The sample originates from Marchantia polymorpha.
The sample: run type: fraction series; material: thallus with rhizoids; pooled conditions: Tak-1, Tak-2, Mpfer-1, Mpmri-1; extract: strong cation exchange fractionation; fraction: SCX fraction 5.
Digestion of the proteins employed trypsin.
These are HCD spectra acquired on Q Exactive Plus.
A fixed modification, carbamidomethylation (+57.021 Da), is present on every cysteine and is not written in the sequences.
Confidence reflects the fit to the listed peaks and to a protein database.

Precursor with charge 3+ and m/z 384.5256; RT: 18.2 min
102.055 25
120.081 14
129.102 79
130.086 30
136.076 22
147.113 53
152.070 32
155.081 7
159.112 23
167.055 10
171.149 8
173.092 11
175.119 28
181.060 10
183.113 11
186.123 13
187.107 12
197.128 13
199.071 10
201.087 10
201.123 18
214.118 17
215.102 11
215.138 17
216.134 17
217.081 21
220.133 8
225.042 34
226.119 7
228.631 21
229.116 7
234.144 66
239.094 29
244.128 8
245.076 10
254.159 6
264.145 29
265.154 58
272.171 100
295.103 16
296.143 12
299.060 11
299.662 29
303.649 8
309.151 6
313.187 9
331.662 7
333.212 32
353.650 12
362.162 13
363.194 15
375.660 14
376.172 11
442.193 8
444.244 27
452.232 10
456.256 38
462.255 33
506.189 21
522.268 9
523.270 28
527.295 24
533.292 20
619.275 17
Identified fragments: y_1 +K at 147.113 | y_2 +S at 234.144 | y_3 +V at 333.212 | y_4 +E at 462.255 | y_5 +A at 533.292 | b_4 at 506.189 | b_5 +L at 619.275 | y_1-H2O at 129.102 | y_1-NH3 at 130.086 | y_2-H2O at 216.134 | y_4-H2O at 444.244 | b_2-CH4SO at 199.071 | b_4-CH4SO at 442.193 | precursor-CH4SO+++ at 363.194 | immonium E at 102.055
Proposed peptide: M(+15.99)DKDLAEVSK, 0.99
Chemical formula: C47H82N12O19S | Calculated mass: 1150.5540 Da | Precursor error: +0.9 ppm | Matched intensity: 34% | Residues whose order the peaks leave open: M1-D4